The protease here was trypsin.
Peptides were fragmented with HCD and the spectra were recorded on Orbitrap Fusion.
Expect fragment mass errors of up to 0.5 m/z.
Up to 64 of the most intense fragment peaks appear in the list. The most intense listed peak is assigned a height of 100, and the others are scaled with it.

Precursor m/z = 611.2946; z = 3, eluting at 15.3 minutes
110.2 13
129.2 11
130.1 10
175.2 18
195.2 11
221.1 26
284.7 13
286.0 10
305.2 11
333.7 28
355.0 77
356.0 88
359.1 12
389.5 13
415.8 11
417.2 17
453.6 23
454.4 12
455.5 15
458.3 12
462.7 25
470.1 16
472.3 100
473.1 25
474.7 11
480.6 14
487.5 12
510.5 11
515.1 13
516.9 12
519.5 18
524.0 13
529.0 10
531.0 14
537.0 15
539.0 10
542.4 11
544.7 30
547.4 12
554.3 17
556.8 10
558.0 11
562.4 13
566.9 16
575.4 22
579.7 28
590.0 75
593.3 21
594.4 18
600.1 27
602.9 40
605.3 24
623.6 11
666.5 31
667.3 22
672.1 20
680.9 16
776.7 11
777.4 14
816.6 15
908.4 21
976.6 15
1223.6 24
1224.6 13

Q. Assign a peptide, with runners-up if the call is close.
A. AENRPGPADEEGHPTVR [very high, 99%]

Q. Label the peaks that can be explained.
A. 175.2 [y1], 472.3 [y4], 666.5 [y6], 462.7 [y8 2+], 816.6 [y15 2+], 284.7 [b5 2+], 908.4 [b9], 519.5 [b10 2+], 1223.6 [b12], 680.9 [b13 2+], 605.3 [precursor-H2O 3+], 110.2 [imm. H], 473.1 [y4 isotope], 1224.6 [b12 isotope]

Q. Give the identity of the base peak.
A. The signal at m/z 472.3 corresponds to y4, namely the last 4 residues (PTVR), charge 1+.

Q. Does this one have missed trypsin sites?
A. No site was missed.